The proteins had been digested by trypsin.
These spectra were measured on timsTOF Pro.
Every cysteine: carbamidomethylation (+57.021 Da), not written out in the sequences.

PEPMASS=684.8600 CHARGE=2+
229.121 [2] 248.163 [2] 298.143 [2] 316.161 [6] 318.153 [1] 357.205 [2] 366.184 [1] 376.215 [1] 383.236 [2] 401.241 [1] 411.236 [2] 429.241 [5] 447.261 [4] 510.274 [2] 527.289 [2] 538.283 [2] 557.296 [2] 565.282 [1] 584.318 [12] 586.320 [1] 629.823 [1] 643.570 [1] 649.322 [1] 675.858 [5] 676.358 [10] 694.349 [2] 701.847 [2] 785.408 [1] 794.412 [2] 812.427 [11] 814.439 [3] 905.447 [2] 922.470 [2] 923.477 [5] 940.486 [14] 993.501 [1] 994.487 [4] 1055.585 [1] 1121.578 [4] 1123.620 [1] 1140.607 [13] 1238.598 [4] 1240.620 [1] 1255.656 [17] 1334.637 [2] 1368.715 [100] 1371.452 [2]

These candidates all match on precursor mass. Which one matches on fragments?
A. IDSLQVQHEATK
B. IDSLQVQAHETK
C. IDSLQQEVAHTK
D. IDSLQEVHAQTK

Answer D: IDSLQEVHAQTK. Matched b and y ions by option: 9 for A, 9 for B, 9 for C and 15 for D.

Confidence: firm, 99%
Fragment matches: b(2) 229.121; y(2) 248.163; b(3)-H2O 298.143; y(3) 376.215; a(4) 401.241; b(4) 429.241; y(4) 447.261; y(9)^2 527.289; b(5) 557.296; y(5) 584.318; p-H2O^2 675.858; p-NH3^2 676.358; b(7) 785.408; y(7)-H2O 794.412; y(7) 812.427; b(8)-NH3 905.447; b(8) 922.470; y(8)-NH3 923.477; y(8) 940.486; b(9) 993.501; b(10) 1121.578; y(10) 1140.607; y(11)-NH3 1238.598; y(11) 1255.656; p 1368.715